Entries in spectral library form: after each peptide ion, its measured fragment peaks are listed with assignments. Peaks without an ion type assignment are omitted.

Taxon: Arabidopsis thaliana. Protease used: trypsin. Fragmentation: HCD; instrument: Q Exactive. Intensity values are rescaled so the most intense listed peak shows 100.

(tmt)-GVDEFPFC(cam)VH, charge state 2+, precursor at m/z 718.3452
110.071 64 imm H
120.080 31 imm F
133.042 15 imm C(cam)
156.076 100 y1
217.132 8 int. FP-CO
230.169 62 cleaved tag
245.128 7 int. FP
255.144 10 y2
386.260 5 b2
405.157 6 int. PFC(cam)
501.284 26 b3
602.336 7 a4
630.326 47 b4
749.399 15 a5
777.393 41 b5
874.446 5 b6
993.523 5 a7
1021.519 7 b7
Confidence: high, 99%

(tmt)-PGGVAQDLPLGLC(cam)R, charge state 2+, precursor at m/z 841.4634
175.118 25 y1
230.169 100 cleaved tag
268.164 8 int. PLG
318.121 10 y2-NH3
441.264 16 b3
512.335 11 a4
540.330 17 b4
611.369 10 b5
698.358 8 y6-NH3
715.383 14 y6
739.423 8 b6
828.474 48 y7
854.452 56 b7
967.541 15 b8
968.542 18 b8 isotope
Confidence: high, 99%

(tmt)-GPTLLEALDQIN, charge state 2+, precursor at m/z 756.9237
133.060 59 y1
229.119 24 y2-NH3
230.169 77 cleaved tag
246.145 31 y2
300.155 15 int. ALD
485.297 14 b3
598.372 100 b4
711.457 55 b5
840.497 49 b6
911.538 34 b7
Confidence: high, 99%

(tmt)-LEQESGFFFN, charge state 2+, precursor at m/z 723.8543
120.080 100 imm F
133.061 14 y1
230.169 42 cleaved tag
263.101 4 y2-NH3
280.127 6 y2
315.255 8 a1
343.253 14 b1
472.301 4 b2
600.349 6 b3
729.398 11 b4
873.446 24 b6
992.527 11 a7
1020.523 13 b7
1021.514 10 b7 isotope
Confidence: high, 99%

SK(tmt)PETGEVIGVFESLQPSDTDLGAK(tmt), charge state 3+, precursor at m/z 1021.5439
120.080 20 imm F
230.169 33 cleaved tag
277.117 12 int. FE
376.274 30 y1
445.297 34 b2
447.307 9 y2
470.748 8 b7-H2O++
479.758 10 b7++
504.332 45 y3
514.213 11 int. PETGE
520.282 12 b8-H2O++
529.285 20 b8++
557.796 10 y9-H2O++
566.802 7 y9++
567.302 8 y9++ isotope
605.332 14 b10-H2O++
613.280 11 int. PETGEV
614.339 21 b10++
617.416 38 y4
621.827 8 y10-H2O++
655.368 6 b11-NH3++
663.874 7 b11++
671.393 7 b4
732.441 9 y5
833.491 16 y6
958.505 27 b7
1029.579 8 a8
1035.553 7 y8
1057.567 29 b8
1114.599 9 y9-H2O
1132.598 100 y9
1170.639 18 b9
1227.678 12 b10
1243.633 18 y10-NH3
1326.755 9 b11
Confidence: high, 99%